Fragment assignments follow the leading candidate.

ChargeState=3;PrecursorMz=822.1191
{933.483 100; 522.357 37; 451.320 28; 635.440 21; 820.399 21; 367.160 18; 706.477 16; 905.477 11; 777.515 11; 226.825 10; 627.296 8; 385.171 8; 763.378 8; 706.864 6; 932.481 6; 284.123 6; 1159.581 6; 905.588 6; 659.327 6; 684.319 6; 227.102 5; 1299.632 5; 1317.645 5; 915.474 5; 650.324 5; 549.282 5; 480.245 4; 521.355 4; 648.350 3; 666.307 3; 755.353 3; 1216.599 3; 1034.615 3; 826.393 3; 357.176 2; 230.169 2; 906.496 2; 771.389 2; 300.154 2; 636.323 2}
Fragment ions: 451.320: y1 | 522.357: y2 | 635.440: y3 | 706.477: y4 | 777.515: y5 | 1034.615: y8 | 549.282: b2 | 648.350: b3 | 763.378: b4 | 820.399: b5 | 933.483: b6 | 1159.581: b8 | 1216.599: b9 | 1317.645: b10 | 915.474: b6-H2O | 1299.632: b10-H2O | 227.102: internal PE | 284.123: internal PEG | 300.154: internal LEG | 385.171: internal PEGT | 627.296: internal PEGTLE
Peptide candidates:
#1 (tmtpro)-EDVDGLPEGTLEGAAALAK(tmtpro) - confident, 99%
Molecular formula: C95[13C]14H180N22[15N]4O37
Calculated monoisotopic mass: 2463.3354 Da
Share of listed intensity explained: 75%
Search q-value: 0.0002
Measured neutral mass: 2463.335 Da
Order taken from the database: E1-D2, P7-E8, E12-A14

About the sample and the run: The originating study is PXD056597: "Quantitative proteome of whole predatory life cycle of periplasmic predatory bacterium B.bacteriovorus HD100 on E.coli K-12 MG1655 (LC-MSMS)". The sample was taken from Bdellovibrio bacteriovorus HD100. Recorded for this sample: strain: HD100 and K-12 MG1655; material: cell pellet; genotype: wild type; medium: Ca/HEPES buffer. The digesting enzyme was trypsin. Measured on Orbitrap Fusion Lumos.